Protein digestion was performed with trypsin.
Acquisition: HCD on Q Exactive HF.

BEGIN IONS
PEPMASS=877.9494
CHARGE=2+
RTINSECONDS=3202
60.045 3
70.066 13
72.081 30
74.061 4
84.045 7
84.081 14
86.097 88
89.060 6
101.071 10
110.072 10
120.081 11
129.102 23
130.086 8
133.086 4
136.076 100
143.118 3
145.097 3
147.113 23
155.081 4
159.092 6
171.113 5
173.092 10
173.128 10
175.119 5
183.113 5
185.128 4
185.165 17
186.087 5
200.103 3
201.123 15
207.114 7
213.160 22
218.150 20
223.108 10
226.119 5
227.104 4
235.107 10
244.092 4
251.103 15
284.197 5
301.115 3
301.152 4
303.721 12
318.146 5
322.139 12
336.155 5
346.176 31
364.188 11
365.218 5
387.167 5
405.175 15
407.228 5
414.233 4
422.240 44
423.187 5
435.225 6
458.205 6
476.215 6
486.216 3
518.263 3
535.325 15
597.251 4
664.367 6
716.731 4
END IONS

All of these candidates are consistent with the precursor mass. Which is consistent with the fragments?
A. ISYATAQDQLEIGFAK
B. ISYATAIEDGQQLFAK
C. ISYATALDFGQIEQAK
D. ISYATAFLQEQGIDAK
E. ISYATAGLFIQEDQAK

Answer: A
Matched b and y ions by option: 9 for A, 7 for B, 6 for C, 5 for D and 5 for E.

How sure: 99%
Marked peaks: 60.045 is Imm-S, 74.061 is Imm-T, 84.045 is Imm-E-H2O, 84.081 is Imm-K-NH3, 86.097 is Imm-L/I, 101.071 is Imm-Q, 120.081 is Imm-F, 129.102 is y1-H2O, 130.086 is y1-NH3, 136.076 is Imm-Y, 143.118 is int(IG-CO), 145.097 is int(AT-CO), 147.113 is y1, 155.081 is int(AT-H2O), 171.113 is int(IG), 173.092 is int(AT), 173.128 is a2, 183.113 is b2-H2O, 200.103 is int(AQ), 201.123 is b2, 207.114 is int(YA-CO), 218.150 is y2, 223.108 is int(SY-CO), 235.107 is int(YA), 244.092 is int(QD), 251.103 is int(SY), 301.152 is int(TAQ), 318.146 is int(YAT-H2O), 322.139 is int(SYA), 336.155 is int(YAT), 346.176 is b3-H2O, 364.188 is b3, 365.218 is y3, 407.228 is a4, 422.240 is y4, 423.187 is int(SYAT), 435.225 is b4, 486.216 is int(DQLE), 518.263 is b5-H2O, 535.325 is y5, 664.367 is y6